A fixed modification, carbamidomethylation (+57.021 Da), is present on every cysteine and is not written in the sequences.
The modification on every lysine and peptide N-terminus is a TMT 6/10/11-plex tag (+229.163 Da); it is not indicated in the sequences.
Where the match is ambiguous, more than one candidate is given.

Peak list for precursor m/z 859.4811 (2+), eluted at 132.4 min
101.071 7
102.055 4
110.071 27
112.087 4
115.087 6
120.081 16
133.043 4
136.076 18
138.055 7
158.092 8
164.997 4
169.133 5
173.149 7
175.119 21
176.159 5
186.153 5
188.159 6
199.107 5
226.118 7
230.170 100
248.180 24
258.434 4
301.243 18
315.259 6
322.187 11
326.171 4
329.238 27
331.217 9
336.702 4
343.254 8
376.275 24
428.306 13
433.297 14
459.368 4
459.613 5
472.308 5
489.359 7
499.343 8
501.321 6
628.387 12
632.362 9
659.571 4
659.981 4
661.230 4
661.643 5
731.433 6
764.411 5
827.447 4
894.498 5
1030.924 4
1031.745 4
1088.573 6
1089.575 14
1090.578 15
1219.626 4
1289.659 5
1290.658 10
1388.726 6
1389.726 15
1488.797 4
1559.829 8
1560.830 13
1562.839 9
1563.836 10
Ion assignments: 376.275 [y1], 433.297 [y2], 331.217 [b1], 501.321 [b3], 632.362 [b4], 731.433 [b5], 894.498 [b6], 136.076 [Y immonium], 230.170 [intact tag]
Sequence: TLGMVYIYDGK
How sure: 90%
Other candidates: n/a
Modified residues: only the fixed ones; Elemental formula: C74[13C]8H130N14[15N]2O21S; Calculated mass: 1716.9526 Da; Precursor mass error: -2.9 ppm; Explained intensity: 29%; Measured neutral mass: 1716.948 Da; Order not fixed by the main ion series: L2-G3, I7-D9

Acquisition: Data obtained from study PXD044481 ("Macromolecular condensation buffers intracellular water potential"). The biological source of the sample is Mus musculus. The protease used was trypsin. Recorded with HCD fragmentation (instrument: Q Exactive).